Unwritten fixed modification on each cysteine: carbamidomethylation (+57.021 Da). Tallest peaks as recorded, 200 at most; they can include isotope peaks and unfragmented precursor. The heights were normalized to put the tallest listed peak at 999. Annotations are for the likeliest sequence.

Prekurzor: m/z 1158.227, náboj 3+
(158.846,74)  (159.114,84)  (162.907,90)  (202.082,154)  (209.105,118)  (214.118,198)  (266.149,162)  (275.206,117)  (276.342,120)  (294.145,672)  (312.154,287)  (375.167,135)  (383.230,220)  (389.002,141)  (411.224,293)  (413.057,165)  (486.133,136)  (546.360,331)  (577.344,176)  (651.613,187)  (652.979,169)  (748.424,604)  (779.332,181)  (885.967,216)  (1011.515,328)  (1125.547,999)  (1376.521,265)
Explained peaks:
y2: 275.206
y5: 546.360
y7: 748.424
y10: 1125.547
b3: 312.154
b4: 411.224
b3-18: 294.145
a4: 383.230
NS internal: 202.082
HA internal: 209.105
VN internal: 214.118
Best hit: [Gln->pyro-Glu]-QTVVNSCGTVGLVHAVANNQDSIDFDSDSALKK
Certainty: 0.60
Observed mass: 3471.659 Da

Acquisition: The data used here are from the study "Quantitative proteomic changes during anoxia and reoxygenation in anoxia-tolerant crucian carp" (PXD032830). Experimental condition: organism: Carassius carassius. The sample was digested using trypsin. The instrument in this experiment was Q Exactive.